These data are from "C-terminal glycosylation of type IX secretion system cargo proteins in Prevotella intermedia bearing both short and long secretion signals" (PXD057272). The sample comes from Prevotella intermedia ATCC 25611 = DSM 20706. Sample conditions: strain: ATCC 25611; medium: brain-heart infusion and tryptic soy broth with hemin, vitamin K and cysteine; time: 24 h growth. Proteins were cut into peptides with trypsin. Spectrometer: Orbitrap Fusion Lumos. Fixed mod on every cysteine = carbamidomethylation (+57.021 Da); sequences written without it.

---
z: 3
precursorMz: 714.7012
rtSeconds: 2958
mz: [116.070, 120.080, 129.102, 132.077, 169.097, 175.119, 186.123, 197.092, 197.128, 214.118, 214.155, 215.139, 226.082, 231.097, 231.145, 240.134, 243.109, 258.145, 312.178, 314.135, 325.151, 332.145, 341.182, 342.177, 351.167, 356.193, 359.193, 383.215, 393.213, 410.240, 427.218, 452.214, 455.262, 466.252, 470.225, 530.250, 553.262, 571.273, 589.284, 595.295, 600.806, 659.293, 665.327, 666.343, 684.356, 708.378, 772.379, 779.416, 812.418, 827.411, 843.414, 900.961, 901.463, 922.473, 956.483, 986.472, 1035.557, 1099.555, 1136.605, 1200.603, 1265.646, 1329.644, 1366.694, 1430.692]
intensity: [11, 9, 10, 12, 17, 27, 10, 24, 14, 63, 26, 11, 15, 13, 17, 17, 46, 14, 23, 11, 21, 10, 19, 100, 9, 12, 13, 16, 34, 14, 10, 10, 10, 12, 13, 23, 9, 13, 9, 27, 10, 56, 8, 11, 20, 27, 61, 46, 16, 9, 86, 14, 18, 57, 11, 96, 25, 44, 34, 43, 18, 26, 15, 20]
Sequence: unknown
Observed mass: 2141.082 Da